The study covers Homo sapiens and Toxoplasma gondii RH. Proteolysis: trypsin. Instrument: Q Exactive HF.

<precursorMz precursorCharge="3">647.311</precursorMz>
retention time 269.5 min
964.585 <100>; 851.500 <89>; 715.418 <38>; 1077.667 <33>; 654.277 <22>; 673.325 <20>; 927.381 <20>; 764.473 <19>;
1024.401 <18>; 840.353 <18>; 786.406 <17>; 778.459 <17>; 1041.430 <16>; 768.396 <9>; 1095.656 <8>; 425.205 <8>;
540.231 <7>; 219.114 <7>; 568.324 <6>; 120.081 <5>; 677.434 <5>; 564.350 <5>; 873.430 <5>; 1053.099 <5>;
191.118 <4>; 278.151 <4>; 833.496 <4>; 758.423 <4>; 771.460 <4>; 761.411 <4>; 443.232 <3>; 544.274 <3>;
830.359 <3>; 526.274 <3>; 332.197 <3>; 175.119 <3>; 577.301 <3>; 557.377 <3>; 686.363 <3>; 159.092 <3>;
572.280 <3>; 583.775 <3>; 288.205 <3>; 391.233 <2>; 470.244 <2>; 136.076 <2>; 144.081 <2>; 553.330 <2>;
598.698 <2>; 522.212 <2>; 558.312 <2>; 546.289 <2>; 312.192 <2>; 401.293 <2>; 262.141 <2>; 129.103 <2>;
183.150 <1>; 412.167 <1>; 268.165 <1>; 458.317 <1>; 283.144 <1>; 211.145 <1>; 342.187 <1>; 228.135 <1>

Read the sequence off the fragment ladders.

The precursor ion at m/z 647.311 carries charge 3+, so its neutral mass is 1938.911 Da.

y ions, from the C-terminus, starting at water plus a proton (19.018):
y2 262.141: +243.123 = a gap, perhaps D + K, or R + S
y3 425.205: +163.064 = Y
y4 540.231: +115.026 = D
y5 654.277: +114.046 = N
y6 840.353: +186.076 = W
y7 927.381: +87.028 = S
y8 1041.430: +114.049 = N
From the last y ion to the intact peptide (MH+): 898.49 = a gap that this step does not resolve

From a start of one proton (1.007), the b ions read from the N-terminal end:
b 312.192: +311.185 = a gap that this step does not resolve
b 443.232: +131.040 = M
b 544.274: +101.042 = T
b 673.325: +129.051 = E
b 786.406: +113.081 = L/I

Joining the ladders at b 786.406 and y 1041.430: 113.09 = L/I

Partial sequence: <gap 311.185>MTELLNSWNDY<gap 243.123>. Read L as L or I.

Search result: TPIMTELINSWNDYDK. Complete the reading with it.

- TPI: calculated 311.185, observed 311.185
- DK: calculated 243.122, observed 243.123
The peptide's calculated mass is 1938.903 Da.

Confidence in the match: firm, 99%
Labelled peaks: 654.277 [y5+], 673.325 [b6+], 927.381 [y7+], 1024.401 [y8-NH3+], 840.353 [y6+], 786.406 [b7+], 1041.430 [y8+], 768.396 [b7-H2O+], 425.205 [y3+], 540.231 [y4+], 443.232 [b4+], 544.274 [b5+], 526.274 [b5-H2O+], 159.092 [W immonium], 572.280 [internal PIMTE], 136.076 [Y immonium], 312.192 [b3+], 262.141 [y2+], 129.103 [y1-H2O+], 412.167 [y6-NH3++], 342.187 [internal PIM]